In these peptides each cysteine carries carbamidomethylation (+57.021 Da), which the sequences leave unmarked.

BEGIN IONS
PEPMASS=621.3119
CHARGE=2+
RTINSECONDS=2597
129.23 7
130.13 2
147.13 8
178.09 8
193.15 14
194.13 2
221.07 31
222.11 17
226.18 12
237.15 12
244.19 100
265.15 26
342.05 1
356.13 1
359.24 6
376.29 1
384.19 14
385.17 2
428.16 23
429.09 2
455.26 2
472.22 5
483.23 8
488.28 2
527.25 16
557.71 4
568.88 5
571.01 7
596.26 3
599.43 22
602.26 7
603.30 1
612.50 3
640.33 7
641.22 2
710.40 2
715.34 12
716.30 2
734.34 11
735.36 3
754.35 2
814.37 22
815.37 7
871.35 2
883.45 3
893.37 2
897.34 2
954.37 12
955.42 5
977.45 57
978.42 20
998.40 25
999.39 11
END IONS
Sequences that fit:
  (+26.02)-THYVINEDPK, fairly confident, 85%
PTMs: an acetaldehyde adduct on the N-terminus
Monoisotopic mass: 1240.6088 Da
Error: +0.4 ppm
Intensity explained: 68%
Backbone bonds with an ion: 9 of 9
Precursor neutral mass: 1240.609 Da
Ion assignments: y1 147.13, y2 244.19, y3 359.24, y4 488.28, y5 602.26, y6 715.34, y7 814.37, y8 977.45, y9^2 557.71, b2 265.15, b3 428.16, b4 527.25, b5 640.33, b6 754.35, b7 883.45, b8 998.40, y1-H2O 129.23, y2-H2O 226.18, a2 237.15, b3 iso1 429.09, y5 iso1 603.30, b5 iso1 641.22, y6 iso1 716.30, y7 iso1 815.37, y8 iso1 978.42, b8 iso1 999.39

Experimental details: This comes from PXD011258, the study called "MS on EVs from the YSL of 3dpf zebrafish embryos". The sample was taken from Danio rerio. Digestion enzyme: trypsin. Acquisition details: instrument LTQ Orbitrap, fragmentation HCD. Fragments were measured at unit resolution, so match them within 0.5 m/z.